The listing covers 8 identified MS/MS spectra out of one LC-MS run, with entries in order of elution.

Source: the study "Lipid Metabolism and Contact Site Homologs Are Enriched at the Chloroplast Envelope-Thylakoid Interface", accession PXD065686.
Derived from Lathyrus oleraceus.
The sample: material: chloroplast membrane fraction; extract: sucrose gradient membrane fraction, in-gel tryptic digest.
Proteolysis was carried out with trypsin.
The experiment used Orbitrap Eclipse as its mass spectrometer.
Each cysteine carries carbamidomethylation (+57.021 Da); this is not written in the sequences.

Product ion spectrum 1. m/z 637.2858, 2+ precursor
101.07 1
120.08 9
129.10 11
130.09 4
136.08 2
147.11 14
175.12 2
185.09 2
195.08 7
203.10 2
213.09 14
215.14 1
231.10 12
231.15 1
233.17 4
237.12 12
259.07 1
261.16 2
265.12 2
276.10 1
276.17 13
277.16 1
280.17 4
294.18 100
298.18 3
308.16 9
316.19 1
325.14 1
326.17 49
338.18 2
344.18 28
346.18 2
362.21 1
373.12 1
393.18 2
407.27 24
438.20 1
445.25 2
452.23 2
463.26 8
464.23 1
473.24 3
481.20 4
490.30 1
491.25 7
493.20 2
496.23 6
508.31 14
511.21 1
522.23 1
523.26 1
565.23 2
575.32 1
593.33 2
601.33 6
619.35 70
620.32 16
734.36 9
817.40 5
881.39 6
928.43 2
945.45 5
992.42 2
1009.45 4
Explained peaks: y(1) +R 175.12, y(2) +Y 338.18, y(3) +N 452.23, y(4) +A 523.26, y(5) +P 620.32, y(6) +N 734.36, y(7) +M(ox) 881.39, y(8) +Q 1009.45, b(2) +TY 265.12, b(3) +Q 393.18, y(7)-CH4SO 817.40, y(8)-CH4SO 945.45, y(8)-NH3 992.42, a(2) 237.12, Imm-Q 101.07, Imm-Y 136.08
Possible identities:
1. TYQM(ox)NPANYR	90%
Molecular formula: C54H80N16O18S
Calculated monoisotopic mass: 1272.5557 Da
Cleavages seen: 8 of 9

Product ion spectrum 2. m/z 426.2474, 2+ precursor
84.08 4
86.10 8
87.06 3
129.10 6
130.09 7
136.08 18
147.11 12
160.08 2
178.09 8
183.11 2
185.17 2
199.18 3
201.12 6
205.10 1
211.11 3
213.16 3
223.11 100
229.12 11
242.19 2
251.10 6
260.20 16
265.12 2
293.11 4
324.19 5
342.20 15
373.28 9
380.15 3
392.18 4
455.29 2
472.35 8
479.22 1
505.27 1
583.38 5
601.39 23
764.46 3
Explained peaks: y(1) +K 147.11, y(2) +I 260.20, y(3) +L 373.28, y(4) +V 472.35, y(5) +E 601.39, y(6) +Y 764.46, b(2) +SY 251.10, b(3) +E 380.15, b(4) +V 479.22, y(1)-H2O 129.10, y(1)-NH3 130.09, y(2)-H2O 242.19, y(5)-H2O 583.38, a(2) 223.11, internal VL-CO 185.17, internal EV-CO 201.12, internal EV-H2O 211.11, internal VL 213.16, internal EV 229.12, internal YE-CO 265.12, internal YE 293.11, internal EVL-H2O 324.19, internal EVL 342.20, internal YEV 392.18, internal EVLI 455.29, internal YEVL 505.27, Imm-K-NH3 84.08, Imm-L/I 86.10, Imm-Y 136.08
Possible identities:
1. SYEVLIK	99%
Molecular formula: C40H66N8O12
Calculated monoisotopic mass: 850.4800 Da
Cleavages seen: 6 of 6

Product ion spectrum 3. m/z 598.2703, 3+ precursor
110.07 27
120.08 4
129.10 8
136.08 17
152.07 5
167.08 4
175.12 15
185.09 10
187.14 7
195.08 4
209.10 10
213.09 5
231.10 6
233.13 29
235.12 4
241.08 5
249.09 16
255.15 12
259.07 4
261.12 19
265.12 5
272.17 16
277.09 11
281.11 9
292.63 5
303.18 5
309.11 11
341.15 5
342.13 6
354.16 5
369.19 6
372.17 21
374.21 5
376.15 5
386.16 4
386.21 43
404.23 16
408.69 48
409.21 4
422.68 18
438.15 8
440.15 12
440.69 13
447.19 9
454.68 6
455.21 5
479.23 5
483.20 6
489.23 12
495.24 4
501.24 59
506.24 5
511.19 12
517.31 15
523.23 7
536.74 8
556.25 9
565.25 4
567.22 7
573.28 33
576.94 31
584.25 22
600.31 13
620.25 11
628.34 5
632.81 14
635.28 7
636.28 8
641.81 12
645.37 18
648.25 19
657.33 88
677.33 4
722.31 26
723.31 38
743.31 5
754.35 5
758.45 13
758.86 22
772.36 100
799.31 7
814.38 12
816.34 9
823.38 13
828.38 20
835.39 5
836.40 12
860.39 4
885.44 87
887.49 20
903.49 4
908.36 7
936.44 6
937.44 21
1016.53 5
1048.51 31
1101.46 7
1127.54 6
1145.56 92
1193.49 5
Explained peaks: y(1) +R 175.12, y(2) +P 272.17, y(3) +N 386.21, y(4) +D 501.24, y(5) +V 600.31, y(6) +G 657.33, y(7) +D 772.36, y(8) +L 885.44, y(9) +Y 1048.51, y(10) +P 1145.56, y(10)(2+) 573.28, y(11)(2+) +H 641.81, y(12)(2+) +A 677.33, y(13)(2+) +Y 758.86, y(14)(2+) +E 823.38, b(2) +M(ox)E 277.09, b(3) +Y 440.15, b(5) +AH 648.25, b(7) +PY 908.36, b(7)(2+) 454.68, b(10) +LDG 1193.49, y(2)-NH3 255.15, y(3)-NH3 369.19, y(7)-H2O 754.35, y(10)-H2O 1127.54, y(11)-H2O(2+) 632.81, y(14)-H2O(2+) 814.38, b(2)-CH4SO 213.09, b(2)-H2O 259.07, b(3)-CH4SO 376.15, b(4)-CH4SO 447.19, b(5)-CH4SO 584.25, a(2) 249.09, a(5) 620.25, precursor-CH4SO(3+) 576.94, internal AH 209.10, internal PY-CO 233.13, internal HP 235.12, internal PY 261.12, internal YAH 372.17, internal PYL 374.21, internal GVDN 386.16, internal PYLD 489.23, Imm-H 110.07, Imm-Y 136.08
Possible identities:
1. M(ox)EYAHPYLDGVDNPR	99%
Molecular formula: C78H113N21O26S
Calculated monoisotopic mass: 1791.7886 Da
Cleavages seen: 14 of 14

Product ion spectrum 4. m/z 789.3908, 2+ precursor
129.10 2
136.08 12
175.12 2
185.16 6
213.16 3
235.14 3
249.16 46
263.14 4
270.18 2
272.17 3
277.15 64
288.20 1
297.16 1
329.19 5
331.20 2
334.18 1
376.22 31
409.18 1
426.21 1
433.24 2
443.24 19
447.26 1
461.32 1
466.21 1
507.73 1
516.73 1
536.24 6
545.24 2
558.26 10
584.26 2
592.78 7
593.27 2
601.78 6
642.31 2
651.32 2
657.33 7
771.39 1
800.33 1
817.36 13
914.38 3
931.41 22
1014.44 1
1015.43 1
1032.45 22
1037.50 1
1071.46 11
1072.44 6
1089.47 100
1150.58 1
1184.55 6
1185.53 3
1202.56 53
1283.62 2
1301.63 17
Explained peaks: y(1) +R 175.12, y(2) +P 272.17, y(3) +G 329.19, y(4) +N 443.24, y(5) +D 558.26, y(6) +V 657.33, y(7) +C 817.36, y(7)(2+) 409.18, y(8) +N 931.41, y(8)(2+) 466.21, y(9) +T 1032.45, y(9)(2+) 516.73, y(10) +G 1089.47, y(10)(2+) 545.24, y(11) +L 1202.56, y(11)(2+) 601.78, y(12) +V 1301.63, y(12)(2+) 651.32, b(2) +LY 277.15, b(3) +V 376.22, y(4)-NH3 426.21, y(7)-NH3 800.33, y(8)-NH3 914.38, y(9)-H2O 1014.44, y(9)-NH3 1015.43, y(9)-H2O(2+) 507.73, y(10)-H2O 1071.46, y(10)-NH3 1072.44, y(10)-H2O(2+) 536.24, y(11)-H2O 1184.55, y(11)-NH3 1185.53, y(11)-H2O(2+) 592.78, y(11)-NH3(2+) 593.27, y(12)-H2O 1283.62, y(12)-H2O(2+) 642.31, a(2) 249.16, internal VL-CO 185.16, internal VL 213.16, internal YV-CO 235.14, internal YV 263.14, internal VLG 270.18, internal YVLG 433.24, Imm-Y 136.08
Possible identities:
1. LYVLGTNCVDNGPR	99%
Molecular formula: C67H108N20O22S
Calculated monoisotopic mass: 1576.7668 Da
Cleavages seen: 12 of 13

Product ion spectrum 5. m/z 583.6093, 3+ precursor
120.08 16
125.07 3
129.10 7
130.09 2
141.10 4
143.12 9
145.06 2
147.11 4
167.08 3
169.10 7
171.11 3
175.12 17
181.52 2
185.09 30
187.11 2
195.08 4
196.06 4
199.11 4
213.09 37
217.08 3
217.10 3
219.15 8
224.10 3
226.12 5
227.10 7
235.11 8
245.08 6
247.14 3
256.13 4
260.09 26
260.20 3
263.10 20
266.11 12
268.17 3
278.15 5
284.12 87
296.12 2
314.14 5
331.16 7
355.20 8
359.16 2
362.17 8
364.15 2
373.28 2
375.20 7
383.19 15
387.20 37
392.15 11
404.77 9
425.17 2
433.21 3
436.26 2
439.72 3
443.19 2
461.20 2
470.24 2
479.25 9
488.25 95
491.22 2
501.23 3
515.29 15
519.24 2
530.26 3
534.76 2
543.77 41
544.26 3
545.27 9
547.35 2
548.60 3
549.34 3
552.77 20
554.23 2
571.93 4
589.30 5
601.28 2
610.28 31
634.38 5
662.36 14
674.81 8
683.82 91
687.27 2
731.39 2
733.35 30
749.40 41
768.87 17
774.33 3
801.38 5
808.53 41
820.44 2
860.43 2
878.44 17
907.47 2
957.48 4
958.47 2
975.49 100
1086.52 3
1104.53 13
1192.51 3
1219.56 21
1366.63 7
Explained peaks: y(1) +R 175.12, y(3) +PD 387.20, y(4) +K 515.29, y(5) +F 662.36, y(6) +S 749.40, y(6)(2+) 375.20, y(7) +E 878.44, y(7)(2+) 439.72, y(8) +P 975.49, y(8)(2+) 488.25, y(9) +E 1104.53, y(9)(2+) 552.77, y(10) +D 1219.56, y(10)(2+) 610.28, y(11) +F 1366.63, y(11)(2+) 683.82, y(12)(2+) +V 733.35, y(13)(2+) +A 768.87, y(14)(3+) +P 545.27, b(2) +DP 213.09, b(3) +A 284.12, b(4) +V 383.19, b(5) +F 530.26, b(7) +DE 774.33, y(6)-H2O 731.39, y(7)-H2O 860.43, y(8)-H2O 957.48, y(8)-NH3 958.47, y(8)-H2O(2+) 479.25, y(9)-H2O 1086.52, y(9)-H2O(2+) 543.77, y(9)-NH3(2+) 544.26, y(10)-H2O(2+) 601.28, y(11)-H2O(2+) 674.81, b(2)-H2O 195.08, b(3)-H2O 266.11, a(2) 185.09, a(3) 256.13, a(4) 355.20, internal PA-CO 141.10, internal AV-CO 143.12, internal PA 169.10, internal AV 171.11, internal EP-CO 199.11, internal ES 217.08, internal SF-H2O 217.10, internal VF-CO 219.15, internal EP 227.10, internal SF 235.11, internal DE 245.08, internal VF 247.14, internal FD 263.10, internal PAV 268.17, internal PES-H2O 296.12, internal PES 314.14, internal VFD 362.17, internal ESF 364.15, internal FDE 392.15, internal AVFD 433.21, internal PESF 461.20, internal VFDE 491.22, internal PESFK 589.30, Imm-F 120.08
Possible identities:
1. DPAVFDEPESFKPDR	99%
Molecular formula: C78H113N19O27
Calculated monoisotopic mass: 1747.8053 Da
Cleavages seen: 13 of 14

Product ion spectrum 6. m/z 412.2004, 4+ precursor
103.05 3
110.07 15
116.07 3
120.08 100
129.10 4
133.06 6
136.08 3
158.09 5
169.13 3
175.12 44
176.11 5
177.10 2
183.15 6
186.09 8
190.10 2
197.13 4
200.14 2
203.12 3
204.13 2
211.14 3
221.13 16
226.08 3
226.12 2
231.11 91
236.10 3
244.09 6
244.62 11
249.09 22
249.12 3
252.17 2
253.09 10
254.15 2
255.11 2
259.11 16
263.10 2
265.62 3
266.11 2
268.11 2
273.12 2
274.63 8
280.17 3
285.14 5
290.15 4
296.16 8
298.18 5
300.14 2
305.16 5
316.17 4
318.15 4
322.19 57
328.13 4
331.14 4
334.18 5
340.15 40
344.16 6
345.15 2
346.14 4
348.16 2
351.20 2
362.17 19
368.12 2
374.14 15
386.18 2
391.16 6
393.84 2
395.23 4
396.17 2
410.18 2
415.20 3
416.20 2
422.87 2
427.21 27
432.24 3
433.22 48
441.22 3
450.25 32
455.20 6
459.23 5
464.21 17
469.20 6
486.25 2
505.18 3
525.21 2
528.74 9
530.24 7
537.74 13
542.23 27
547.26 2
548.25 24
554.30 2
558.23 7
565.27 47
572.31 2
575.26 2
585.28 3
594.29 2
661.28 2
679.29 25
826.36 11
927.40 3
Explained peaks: y(1) +R 175.12, y(2) +D 290.15, y(3) +H 427.21, y(4) +D 542.23, y(5) +H 679.29, y(5)(2+) 340.15, y(6) +F 826.36, y(7) +T 927.40, y(7)(2+) 464.21, y(8)(2+) +F 537.74, y(9)(2+) +L 594.29, b(2) +M(ox)T 249.09, b(3) +L 362.17, b(4) +P 459.23, b(5) +L 572.31, y(1)-NH3 158.09, y(2)-NH3 273.12, y(3)-NH3 410.18, y(4)-NH3 525.21, y(4)-NH3(2+) 263.10, y(5)-H2O 661.28, y(5)-H2O(2+) 331.14, y(7)-H2O(2+) 455.20, y(8)-H2O(2+) 528.74, y(9)-H2O(2+) 585.28, b(3)-CH4SO 298.18, b(3)-H2O 344.16, b(4)-CH4SO 395.23, b(4)-H2O 441.22, b(5)-H2O 554.30, a(3) 334.18, internal LP-CO 183.15, internal LP 211.14, internal FT-CO 221.13, internal FT-H2O 231.11, internal FT 249.12, internal HD 253.09, internal FH 285.14, internal DHD 368.12, internal TFH 386.18, internal HDHD 505.18, Imm-H 110.07, Imm-F 120.08
Possible identities:
1. M(ox)TLPLFTFHDHDR	99%
Molecular formula: C74H108N20O21S
Calculated monoisotopic mass: 1644.7719 Da
Cleavages seen: 11 of 12

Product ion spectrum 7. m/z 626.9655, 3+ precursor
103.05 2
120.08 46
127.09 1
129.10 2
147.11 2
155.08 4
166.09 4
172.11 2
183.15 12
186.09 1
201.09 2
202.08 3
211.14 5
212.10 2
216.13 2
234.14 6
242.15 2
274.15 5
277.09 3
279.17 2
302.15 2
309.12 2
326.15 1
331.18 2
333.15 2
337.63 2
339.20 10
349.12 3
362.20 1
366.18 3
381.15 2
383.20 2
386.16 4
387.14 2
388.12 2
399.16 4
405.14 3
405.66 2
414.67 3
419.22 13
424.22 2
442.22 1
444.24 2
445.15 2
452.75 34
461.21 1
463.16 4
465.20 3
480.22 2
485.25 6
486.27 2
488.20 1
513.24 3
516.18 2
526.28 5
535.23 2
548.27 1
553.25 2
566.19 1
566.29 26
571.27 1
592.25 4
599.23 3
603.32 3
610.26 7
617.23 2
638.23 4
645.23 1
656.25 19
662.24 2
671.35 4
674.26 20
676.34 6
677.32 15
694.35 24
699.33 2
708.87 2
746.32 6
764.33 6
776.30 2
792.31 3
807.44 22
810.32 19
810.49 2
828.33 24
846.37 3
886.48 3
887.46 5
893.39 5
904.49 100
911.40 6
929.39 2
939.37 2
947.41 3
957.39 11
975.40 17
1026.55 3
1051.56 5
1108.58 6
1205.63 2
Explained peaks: y(1) +K 147.11, y(2) +S 234.14, y(3) +Q 362.20, y(4) +G 419.22, y(5) +F 566.29, y(6) +Q 694.35, y(7) +L 807.44, y(8) +P 904.49, y(8)(2+) 452.75, y(9) +F 1051.56, y(9)(2+) 526.28, y(10) +G 1108.58, y(11) +P 1205.63, y(11)(2+) 603.32, y(14)(2+) +PGG 708.87, b(3) +SGG 202.08, b(4) +M(ox) 349.12, b(6) +GG 463.16, b(8) +PG 617.23, b(9) +G 674.26, b(11) +PG 828.33, b(12) +F 975.40, y(1)-H2O 129.10, y(2)-H2O 216.13, y(6)-H2O 676.34, y(6)-NH3 677.32, y(8)-H2O 886.48, y(8)-NH3 887.46, y(8)-NH3(2+) 444.24, b(6)-CH4SO 399.16, b(6)-H2O 445.15, b(8)-H2O 599.23, b(9)-CH4SO 610.26, b(9)-H2O 656.25, b(11)-CH4SO 764.33, b(11)-H2O 810.32, b(12)-CH4SO 911.40, b(12)-H2O 957.39, a(12) 947.41, internal GP-CO 127.09, internal GP 155.08, internal PL-CO 183.15, internal GQ 186.09, internal PL 211.14, internal GGP 212.10, internal LQ 242.15, internal PGF 302.15, internal QFG 333.15, internal PLQ 339.20, internal PGGPG 366.18, internal QFGQ 461.21, internal FPLQ 486.27, internal PGGPGF 513.24, internal PLQFGQ 671.35, Imm-F 120.08
Possible identities:
1. SGGM(ox)GGPGGPGFPLQFGQSK	99%
Molecular formula: C82H123N23O26S
Calculated monoisotopic mass: 1877.8730 Da
Cleavages seen: 15 of 19

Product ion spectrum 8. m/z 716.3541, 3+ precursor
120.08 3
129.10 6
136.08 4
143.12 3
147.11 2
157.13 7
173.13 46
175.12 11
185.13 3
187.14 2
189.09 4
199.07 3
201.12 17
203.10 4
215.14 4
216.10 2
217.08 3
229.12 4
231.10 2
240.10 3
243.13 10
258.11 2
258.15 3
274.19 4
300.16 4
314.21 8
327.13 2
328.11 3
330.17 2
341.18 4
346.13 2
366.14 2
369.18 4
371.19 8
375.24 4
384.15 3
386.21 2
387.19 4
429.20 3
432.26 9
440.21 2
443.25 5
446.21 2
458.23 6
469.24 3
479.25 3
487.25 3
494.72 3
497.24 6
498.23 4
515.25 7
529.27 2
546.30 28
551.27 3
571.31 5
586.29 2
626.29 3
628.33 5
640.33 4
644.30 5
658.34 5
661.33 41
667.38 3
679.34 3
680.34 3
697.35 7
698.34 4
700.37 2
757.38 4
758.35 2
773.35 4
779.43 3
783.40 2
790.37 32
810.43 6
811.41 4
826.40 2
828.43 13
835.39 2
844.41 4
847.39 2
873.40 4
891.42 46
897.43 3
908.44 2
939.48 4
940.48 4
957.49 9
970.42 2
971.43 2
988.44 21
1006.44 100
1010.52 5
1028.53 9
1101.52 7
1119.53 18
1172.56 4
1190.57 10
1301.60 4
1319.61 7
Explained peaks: y(1) +R 175.12, y(2) +V 274.19, y(3) +T 375.24, y(4) +G 432.26, y(5) +N 546.30, y(6) +D 661.33, y(7) +E 790.37, y(8) +T 891.42, y(8)(2+) 446.21, y(9) +D 1006.44, y(10) +I 1119.53, y(11) +A 1190.57, y(12) +E 1319.61, b(2) +SI 201.12, b(3) +I 314.21, b(4) +E 443.25, b(5) +Q 571.31, b(6) +S 658.34, b(9) +GIE 957.49, b(10) +A 1028.53, y(5)-NH3 529.27, y(6)-NH3 644.30, y(7)-NH3 773.35, y(8)-H2O 873.40, y(9)-H2O 988.44, y(9)-H2O(2+) 494.72, y(10)-H2O 1101.52, y(10)-H2O(2+) 551.27, y(11)-H2O 1172.56, y(12)-H2O 1301.60, b(6)-H2O 640.33, b(7)-NH3 698.34, b(8)-H2O 810.43, b(9)-H2O 939.48, b(10)-H2O 1010.52, a(2) 173.13, internal AI-CO 157.13, internal AI 185.13, internal DT-CO 189.09, internal DT-H2O 199.07, internal TE-CO 203.10, internal IE-CO 215.14, internal QS 216.10, internal DT 217.08, internal ID 229.12, internal TE 231.10, internal EQ-H2O 240.10, internal IE 243.13, internal EQ 258.11, internal SGI 258.15, internal GIE 300.16, internal DTE-H2O 328.11, internal IDT 330.17, internal DTE 346.13, internal IEQ 371.19, internal QSGI 386.21, internal SGIE 387.19, internal EAID 429.20, internal IEQS 458.23, b(9)-H2O M+1 940.48
Possible identities:
1. SIIEQSGIEAIDTEDNGTVR	99%
Molecular formula: C88H147N25O37
Calculated monoisotopic mass: 2146.0390 Da
Cleavages seen: 17 of 19